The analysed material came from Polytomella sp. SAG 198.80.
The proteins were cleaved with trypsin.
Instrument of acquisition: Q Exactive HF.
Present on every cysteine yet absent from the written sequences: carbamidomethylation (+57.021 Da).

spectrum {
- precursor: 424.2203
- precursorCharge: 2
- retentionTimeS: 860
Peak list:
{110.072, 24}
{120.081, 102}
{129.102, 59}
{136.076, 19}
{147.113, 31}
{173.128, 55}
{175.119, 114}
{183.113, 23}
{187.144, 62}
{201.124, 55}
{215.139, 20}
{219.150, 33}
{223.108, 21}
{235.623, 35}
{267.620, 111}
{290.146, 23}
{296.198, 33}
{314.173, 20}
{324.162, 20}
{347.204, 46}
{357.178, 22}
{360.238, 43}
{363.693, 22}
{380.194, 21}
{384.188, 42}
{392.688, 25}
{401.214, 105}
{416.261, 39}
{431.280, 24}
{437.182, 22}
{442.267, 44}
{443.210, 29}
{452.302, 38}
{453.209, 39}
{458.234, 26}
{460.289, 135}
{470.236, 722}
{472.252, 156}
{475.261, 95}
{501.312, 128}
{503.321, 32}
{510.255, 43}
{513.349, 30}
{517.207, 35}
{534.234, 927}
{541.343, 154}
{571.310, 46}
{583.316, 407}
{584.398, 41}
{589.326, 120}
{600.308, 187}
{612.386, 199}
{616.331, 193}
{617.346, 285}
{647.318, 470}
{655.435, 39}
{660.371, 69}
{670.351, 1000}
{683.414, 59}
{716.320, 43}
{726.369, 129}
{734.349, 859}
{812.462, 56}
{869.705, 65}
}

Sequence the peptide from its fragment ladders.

The precursor's neutral mass is 846.426 Da, given m/z 424.2203 and charge 2+.

Take water plus a proton (19.018) as the start and read the y series from the C-terminus:
y1 175.119: +156.101 = R
y2 290.146: +115.027 = D
y3 437.182: +147.036 = M(+15.99)
y4 534.234: +97.052 = P
y5 647.318: +113.084 = L/I
y6 734.349: +87.031 = S
The last y ion falls 113.08 short of MH+, which corresponds to L/I

The match is the peptide ISLPM(+15.99)DR. Its calculated mass is 846.427 Da. The ladders do not distinguish L from I.

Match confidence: 0.99
Interpreted peaks: 173.128: a2 | 175.119: y1 | 183.113: b2-18 | 201.124: b2 | 235.623: y4-64^2+ | 267.620: y4^2+ | 290.146: y2 | 296.198: b3-18 | 324.162: y5^2+ | 437.182: y3 | 470.236: y4-64 | 517.207: y4-17 | 534.234: y4 | 583.316: y5-64 | 647.318: y5 | 670.351: y6-64 | 734.349: y6